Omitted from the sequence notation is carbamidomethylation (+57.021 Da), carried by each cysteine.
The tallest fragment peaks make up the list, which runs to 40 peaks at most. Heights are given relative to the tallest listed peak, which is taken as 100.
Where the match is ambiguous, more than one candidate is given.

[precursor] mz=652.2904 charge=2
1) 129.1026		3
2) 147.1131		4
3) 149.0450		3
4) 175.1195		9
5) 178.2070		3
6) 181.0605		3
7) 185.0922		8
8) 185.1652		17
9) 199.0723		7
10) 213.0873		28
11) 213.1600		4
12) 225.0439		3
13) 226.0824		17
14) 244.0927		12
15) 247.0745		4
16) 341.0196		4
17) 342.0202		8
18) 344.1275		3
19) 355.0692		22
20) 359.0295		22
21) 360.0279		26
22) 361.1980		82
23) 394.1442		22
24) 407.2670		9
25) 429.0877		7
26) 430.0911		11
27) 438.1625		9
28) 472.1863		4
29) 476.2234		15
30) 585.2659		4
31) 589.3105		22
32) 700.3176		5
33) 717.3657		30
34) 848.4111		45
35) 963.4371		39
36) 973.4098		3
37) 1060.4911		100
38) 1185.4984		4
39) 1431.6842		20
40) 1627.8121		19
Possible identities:
1. ENPDMQIDWR, probability 0.99
Mods: none; Chemical formula: C55H82N16O19S; Error: -0.0 ppm; Explained intensity: 64%; Backbone bonds with an ion: 8 of 9; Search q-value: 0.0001; Taxon: Trichoplusia ni; Neutral mass: 1302.566 Da; Order taken from the database: E1-N2
Peak annotations: 1060.49 [y8]; 361.20 [y2]; 848.41 [y6]; 963.44 [y7]; 717.37 [y5]; 213.09 [PD internal]; 589.31 [y4]; 226.08 [b2-H2O]; 476.22 [y3]; 244.09 [b2]; 438.16 [b4-H2O]; 175.12 [y1]; 185.09 [PD-CO internal]; 247.07 [DM internal]; 472.19 [PDMQ internal]; 344.13 [PDM internal]

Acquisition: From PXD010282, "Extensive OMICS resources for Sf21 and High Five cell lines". Organisms in this study: Spodoptera frugiperda and Trichoplusia ni. Experimental condition: strain: High Five; material: cells; extract: tryptic peptides, high pH reversed-phase prefractionated; method: MaxQuant Andromeda peak list, HCD FTMS. Protease: trypsin. The peak lists were processed by MaxQuant, which moves fragments of known charge to their 1+ m/z.